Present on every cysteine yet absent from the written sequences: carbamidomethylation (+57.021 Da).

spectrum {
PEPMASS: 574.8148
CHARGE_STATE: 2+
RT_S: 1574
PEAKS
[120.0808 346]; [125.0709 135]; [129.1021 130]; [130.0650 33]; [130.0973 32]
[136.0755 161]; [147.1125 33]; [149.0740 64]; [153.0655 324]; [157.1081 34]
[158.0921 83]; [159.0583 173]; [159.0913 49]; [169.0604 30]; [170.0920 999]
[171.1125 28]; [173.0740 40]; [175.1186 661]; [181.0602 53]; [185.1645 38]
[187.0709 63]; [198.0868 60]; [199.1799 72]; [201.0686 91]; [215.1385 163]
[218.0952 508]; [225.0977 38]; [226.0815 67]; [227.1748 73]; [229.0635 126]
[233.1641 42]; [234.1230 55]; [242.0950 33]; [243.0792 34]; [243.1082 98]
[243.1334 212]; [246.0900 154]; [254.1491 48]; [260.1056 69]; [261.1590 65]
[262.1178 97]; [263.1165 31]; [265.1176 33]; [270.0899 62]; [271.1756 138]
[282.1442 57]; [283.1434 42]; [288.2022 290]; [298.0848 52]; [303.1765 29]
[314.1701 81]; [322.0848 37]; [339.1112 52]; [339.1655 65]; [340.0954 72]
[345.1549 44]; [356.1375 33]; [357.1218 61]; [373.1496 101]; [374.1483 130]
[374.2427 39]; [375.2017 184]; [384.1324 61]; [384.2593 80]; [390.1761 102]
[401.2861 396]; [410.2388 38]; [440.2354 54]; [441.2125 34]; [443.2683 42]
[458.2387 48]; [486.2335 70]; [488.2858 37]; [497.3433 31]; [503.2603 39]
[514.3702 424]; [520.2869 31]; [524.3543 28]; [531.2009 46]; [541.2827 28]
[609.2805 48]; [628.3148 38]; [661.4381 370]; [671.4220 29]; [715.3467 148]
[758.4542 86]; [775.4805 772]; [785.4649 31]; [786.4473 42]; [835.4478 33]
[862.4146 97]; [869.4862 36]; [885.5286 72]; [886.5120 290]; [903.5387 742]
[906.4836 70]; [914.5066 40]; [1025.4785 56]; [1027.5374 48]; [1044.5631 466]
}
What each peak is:
120.0808	immonium F
157.1081	y1-H2O
158.0921	y1-NH3
175.1186	y1
199.1799	int. LL-CO
218.0952	a2
227.1748	int. LL
229.0635	b2-NH3
233.1641	int. FL-CO
234.1230	int. NF-CO
243.1082	int. QN
246.0900	b2
260.1056	int. MQ
261.1590	int. FL
262.1178	int. NF
271.1756	y2-NH3
288.2022	y2
356.1375	b3-H2O
357.1218	b3-NH3
374.1483	b3
374.2427	int. FLL
375.2017	int. NFL
384.2593	y3-NH3
390.1761	int. QNF
401.2861	y3
488.2858	int. NFLL
497.3433	y4-NH3
503.2603	int. QNFL
514.3702	y4
661.4381	y5
758.4542	y6-NH3
775.4805	y6
886.5120	y7-NH3
903.5387	y7
ID: NMQNFLLLR, 99%
Formula: C51H85N15O13S
Monoisotopic mass: 1147.6172 Da
Precursor mass error: -1.9 ppm
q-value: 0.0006
Precursor neutral mass: 1147.615 Da
Residues the ladder does not order: N1-M2

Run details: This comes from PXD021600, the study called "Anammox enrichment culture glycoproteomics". The study covers Candidatus Kuenenia stuttgartensis and Candidatus Brocadia sapporoensis. Sample conditions: material: enrichment culture biomass. Protease: trypsin. Mass spectrometer: Q Exactive. Fragmentation method: HCD.